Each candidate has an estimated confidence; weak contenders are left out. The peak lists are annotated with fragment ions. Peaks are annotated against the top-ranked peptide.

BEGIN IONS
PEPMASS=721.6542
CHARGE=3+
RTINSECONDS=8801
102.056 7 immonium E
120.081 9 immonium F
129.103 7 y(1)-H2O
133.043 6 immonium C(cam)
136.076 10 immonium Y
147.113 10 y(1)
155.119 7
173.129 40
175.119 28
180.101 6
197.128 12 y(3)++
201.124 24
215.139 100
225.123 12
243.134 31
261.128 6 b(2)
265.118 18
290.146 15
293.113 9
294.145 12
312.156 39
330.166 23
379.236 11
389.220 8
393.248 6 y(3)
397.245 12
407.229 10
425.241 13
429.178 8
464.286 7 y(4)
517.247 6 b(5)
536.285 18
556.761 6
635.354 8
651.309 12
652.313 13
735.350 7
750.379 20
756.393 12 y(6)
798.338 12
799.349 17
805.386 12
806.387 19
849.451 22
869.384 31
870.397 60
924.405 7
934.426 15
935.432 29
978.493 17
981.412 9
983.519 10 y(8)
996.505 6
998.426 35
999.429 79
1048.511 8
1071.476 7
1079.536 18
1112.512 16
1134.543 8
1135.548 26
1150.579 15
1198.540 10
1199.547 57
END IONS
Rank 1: LM(+15.99)AGQEDSN(+0.98)GC(+57.02)INYEAFVK
Match confidence: tentative, 60%
Other contenders: LM(+15.99)AGQEDSNGC(+57.02)INYEAFVK isolated at M+1 (doubtful, 10%)
Measured neutral mass: 2161.941 Da

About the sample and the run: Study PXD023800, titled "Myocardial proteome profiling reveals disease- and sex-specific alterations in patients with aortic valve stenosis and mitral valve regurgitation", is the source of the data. Sample origin: Homo sapiens. Experimental condition: run type: pooled QC; method: Q Exactive HF-X, label-free data-dependent acquisition, unfractionated. Proteolytic enzyme: trypsin. Dissociation method: HCD.